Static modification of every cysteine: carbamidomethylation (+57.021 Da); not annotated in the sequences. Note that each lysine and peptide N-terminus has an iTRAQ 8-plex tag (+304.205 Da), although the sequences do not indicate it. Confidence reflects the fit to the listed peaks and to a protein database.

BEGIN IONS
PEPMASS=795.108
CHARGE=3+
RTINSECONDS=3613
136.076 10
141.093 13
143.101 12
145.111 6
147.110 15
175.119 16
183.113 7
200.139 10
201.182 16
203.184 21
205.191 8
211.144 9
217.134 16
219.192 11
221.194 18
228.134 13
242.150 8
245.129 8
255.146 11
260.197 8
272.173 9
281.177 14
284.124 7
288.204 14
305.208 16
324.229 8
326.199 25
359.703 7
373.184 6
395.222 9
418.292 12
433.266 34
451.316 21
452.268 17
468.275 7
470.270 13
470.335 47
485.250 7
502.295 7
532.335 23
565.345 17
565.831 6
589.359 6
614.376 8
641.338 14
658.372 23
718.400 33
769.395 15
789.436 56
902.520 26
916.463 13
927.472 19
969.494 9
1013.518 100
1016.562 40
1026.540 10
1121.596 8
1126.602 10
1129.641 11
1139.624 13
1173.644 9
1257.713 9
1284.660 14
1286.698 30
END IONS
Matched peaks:
- 175.12: y1
- 272.17: y2
- 470.27: y4
- 641.34: y6
- 769.40: y7
- 916.46: y8
- 1013.52: y9
- 1126.60: y10
- 433.27: b1
- 532.34: b2
- 589.36: b3
- 718.40: b4
- 789.44: b5
- 902.52: b6
- 1016.56: b7
- 1129.64: b8
- 1257.71: b9
- 255.15: y2-NH3
- 452.27: y4-H2O
- 200.14: internal IN-CO
- 211.14: internal IP
- 217.13: internal PF-CO
- 228.13: internal IN
- 242.15: internal LQ
- 245.13: internal PF
- 373.18: internal PFQ
Putative peptide: QVGEAINLQIPFQGNPTPR [near certain]
Modifications: only the fixed ones; Elemental formula: C99[13C]7H171N30[15N]O31; Matched intensity: 51%; Backbone bonds with an ion: 16 of 18; Measured neutral mass: 2382.302 Da; Order taken from the database: G14-N15, P16-T17

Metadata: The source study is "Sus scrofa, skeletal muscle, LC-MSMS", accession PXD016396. Sample from Sus scrofa domesticus. The sample: run type: fraction series; strain: Duroc x Landrace x Large White crossbred; material: longissimus dorsi skeletal muscle; multiplexed diets: control (1.31% lysine), lysine deficiency (0.83% lysine), lysine rescue, pooled reference; fraction: 10. Digestion enzyme: trypsin. Fragment spectra were generated by HCD and measured on Orbitrap Fusion.